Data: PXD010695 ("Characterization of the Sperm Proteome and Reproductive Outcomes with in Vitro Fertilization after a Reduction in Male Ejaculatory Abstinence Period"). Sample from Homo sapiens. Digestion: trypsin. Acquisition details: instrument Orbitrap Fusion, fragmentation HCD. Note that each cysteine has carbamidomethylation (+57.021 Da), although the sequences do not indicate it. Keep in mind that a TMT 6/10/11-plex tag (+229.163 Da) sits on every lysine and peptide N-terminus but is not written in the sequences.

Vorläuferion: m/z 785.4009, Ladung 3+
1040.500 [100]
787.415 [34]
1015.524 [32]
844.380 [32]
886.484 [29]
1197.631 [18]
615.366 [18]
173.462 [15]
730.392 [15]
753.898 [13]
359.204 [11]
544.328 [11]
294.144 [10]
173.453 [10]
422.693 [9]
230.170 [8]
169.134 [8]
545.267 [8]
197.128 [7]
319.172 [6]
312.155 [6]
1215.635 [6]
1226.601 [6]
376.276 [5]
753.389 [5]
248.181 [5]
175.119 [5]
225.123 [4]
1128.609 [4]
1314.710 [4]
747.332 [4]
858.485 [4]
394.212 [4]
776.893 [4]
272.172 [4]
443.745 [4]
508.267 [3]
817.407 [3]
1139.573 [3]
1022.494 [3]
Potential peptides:
#1 QSVAN[Deamidated]GVEISVPVPSDADSPR (90%)
PTMs: deamidation on N5; Elemental formula: C97[13C]4H165N26[15N]O37; Theoretical neutral mass: 2353.1964 Da; Precursor error: -6.6 ppm; Explained intensity: 80%; Bond coverage: 15 of 20; Species: Homo sapiens
Ion assignments:
1040.500 [100] y10
787.415 [34] b6
1015.524 [32] b8
844.380 [32] y8
886.484 [29] b7
1197.631 [18] b10-H2O
615.366 [18] b4
173.462 [15] ?
730.392 [15] b5
753.898 [13] ?
359.204 [11] y3
544.328 [11] b3
294.144 [10] ?
173.453 [10] ?
422.693 [9] y8²⁺
230.170 [8] tag ion
169.134 [8] int VP-CO
545.267 [8] y5
197.128 [7] int VP
319.172 [6] ?
312.155 [6] ?
1215.635 [6] b10
1226.601 [6] y12
376.276 [5] ?
753.389 [5] ?
248.181 [5] ?
175.119 [5] y1
225.123 [4] ?
1128.609 [4] b9
1314.710 [4] b11
747.332 [4] y7
858.485 [4] a7
394.212 [4] ?
776.893 [4] ?
272.172 [4] y2
443.745 [4] ?
508.267 [3] ?
817.407 [3] ?
1139.573 [3] y11
1022.494 [3] y10-H2O